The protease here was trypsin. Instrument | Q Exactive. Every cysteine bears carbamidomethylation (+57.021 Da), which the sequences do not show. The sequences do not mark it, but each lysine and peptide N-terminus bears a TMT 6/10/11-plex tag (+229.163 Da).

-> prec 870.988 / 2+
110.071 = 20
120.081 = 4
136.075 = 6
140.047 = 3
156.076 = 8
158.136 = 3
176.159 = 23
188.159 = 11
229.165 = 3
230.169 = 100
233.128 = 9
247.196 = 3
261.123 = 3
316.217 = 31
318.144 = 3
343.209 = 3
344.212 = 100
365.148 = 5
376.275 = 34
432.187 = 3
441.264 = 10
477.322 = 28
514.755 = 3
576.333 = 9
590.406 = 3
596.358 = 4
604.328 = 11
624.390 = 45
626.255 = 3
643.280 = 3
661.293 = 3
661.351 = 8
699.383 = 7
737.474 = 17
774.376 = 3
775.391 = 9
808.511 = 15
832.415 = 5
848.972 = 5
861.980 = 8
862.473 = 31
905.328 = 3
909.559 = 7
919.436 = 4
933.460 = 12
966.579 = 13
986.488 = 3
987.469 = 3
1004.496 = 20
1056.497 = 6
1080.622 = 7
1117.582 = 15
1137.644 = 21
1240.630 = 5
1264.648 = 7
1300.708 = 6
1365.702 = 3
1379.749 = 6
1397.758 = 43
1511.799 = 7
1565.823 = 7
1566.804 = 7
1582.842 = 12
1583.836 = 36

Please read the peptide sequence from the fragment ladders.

A neutral mass of 1739.961 Da follows from the precursor at m/z 870.988 with charge 2+.

y series | from C-terminus | start H2O + H+ (19.018):
y1 376.275: +357.257 = K(+229.16)
y2 477.322: +101.047 = T
y3 624.390: +147.068 = F
y4 737.474: +113.084 = L/I
y5 808.511: +71.037 = A
y6 909.559: +101.048 = T
y7 966.579: +57.020 = G
y8 1080.622: +114.043 = N
y9 1137.644: +57.022 = G
y10 1300.708: +163.064 = Y
y11 1397.758: +97.050 = P
The last y ion falls 343.21 short of MH+, which corresponds to N with the terminal +229.16

b ladder (N-terminus first), start = proton (1.007):
b1 344.212: +343.205 = N with the terminal +229.16
b2 441.264: +97.052 = P
b3 604.328: +163.064 = Y
b4 661.351: +57.023 = G
b5 775.391: +114.040 = N
b6 832.415: +57.024 = G
b7 933.460: +101.045 = T
b8 1004.496: +71.036 = A
b9 1117.582: +113.086 = L/I
b10 1264.648: +147.066 = F
b11 1365.702: +101.054 = T
Delta (MH+ - H2O - last b): 357.26 = K(+229.16)

Matched peptide: NPYGNGTAIFTK. Calculated mass: 1739.961 Da. The ladders do not distinguish L from I.

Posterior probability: 0.99
Annotated peaks: imm. F (120.081) | imm. Y (136.075) | tag ion (230.169) | internal-PY-CO (233.128) | internal-PY (261.123) | a1 (316.217) | internal-PYG (318.144) | b1 (344.212) | y1 (376.275) | internal-PYGN (432.187) | b2 (441.264) | y2 (477.322) | a3 (576.333) | b3 (604.328) | y3 (624.390) | b4 (661.351) | y11²⁺ (699.383) | y4 (737.474) | b5 (775.391) | y5 (808.511) | b6 (832.415) | p-H2O²⁺ (861.980) | p-NH3²⁺ (862.473) | y6 (909.559) | b7 (933.460) | y7 (966.579) | b8-H2O (986.488) | b8-NH3 (987.469) | b8 (1004.496) | y8 (1080.622) | b9 (1117.582) | y9 (1137.644) | b10 (1264.648) | y10 (1300.708) | b11 (1365.702) | y11-H2O (1379.749) | y11 (1397.758)